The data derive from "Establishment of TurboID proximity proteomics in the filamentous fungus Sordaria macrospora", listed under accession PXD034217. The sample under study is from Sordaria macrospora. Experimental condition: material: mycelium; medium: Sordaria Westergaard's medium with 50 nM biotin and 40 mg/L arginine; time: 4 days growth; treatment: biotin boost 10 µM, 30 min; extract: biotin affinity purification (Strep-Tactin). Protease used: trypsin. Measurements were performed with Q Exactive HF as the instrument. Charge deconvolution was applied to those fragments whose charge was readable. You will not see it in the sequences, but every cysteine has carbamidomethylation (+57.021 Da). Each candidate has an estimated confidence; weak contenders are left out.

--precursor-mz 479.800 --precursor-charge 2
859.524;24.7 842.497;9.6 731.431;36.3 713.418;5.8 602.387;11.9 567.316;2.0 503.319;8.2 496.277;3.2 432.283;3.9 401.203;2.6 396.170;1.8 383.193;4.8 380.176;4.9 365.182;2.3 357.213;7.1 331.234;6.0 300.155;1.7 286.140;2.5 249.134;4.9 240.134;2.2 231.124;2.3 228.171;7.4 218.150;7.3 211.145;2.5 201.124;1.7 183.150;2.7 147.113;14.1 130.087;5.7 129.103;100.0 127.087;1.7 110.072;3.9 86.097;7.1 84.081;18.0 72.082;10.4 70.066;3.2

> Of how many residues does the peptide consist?
Residue count: 9.

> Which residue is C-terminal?
Lysine (K).

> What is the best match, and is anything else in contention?
VKEVATLAK
Match confidence: almost certain, 99%

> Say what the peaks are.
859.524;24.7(y8) 842.497;9.6(y8-NH3) 731.431;36.3(y7) 713.418;5.8(y7-H2O) 602.387;11.9(y6) 567.316;2.0(?) 503.319;8.2(y5) 496.277;3.2(?) 432.283;3.9(y4) 401.203;2.6(EVAT internal) 396.170;1.8(?) 383.193;4.8(?) 380.176;4.9(?) 365.182;2.3(?) 357.213;7.1(b3) 331.234;6.0(y3) 300.155;1.7(EVA internal) 286.140;2.5(?) 249.134;4.9(?) 240.134;2.2(?) 231.124;2.3(?) 228.171;7.4(b2) 218.150;7.3(y2) 211.145;2.5(b2-NH3) 201.124;1.7(y2-NH3) 183.150;2.7(?) 147.113;14.1(y1) 130.087;5.7(y1-NH3) 129.103;100.0(y1-H2O) 127.087;1.7(?) 110.072;3.9(?) 86.097;7.1(immonium L/I) 84.081;18.0(immonium K-NH3) 72.082;10.4(immonium V) 70.066;3.2(?)

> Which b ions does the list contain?
b2 and b3.

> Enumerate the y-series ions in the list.
y1, y2, y3, y4, y5, y6, y7 and y8.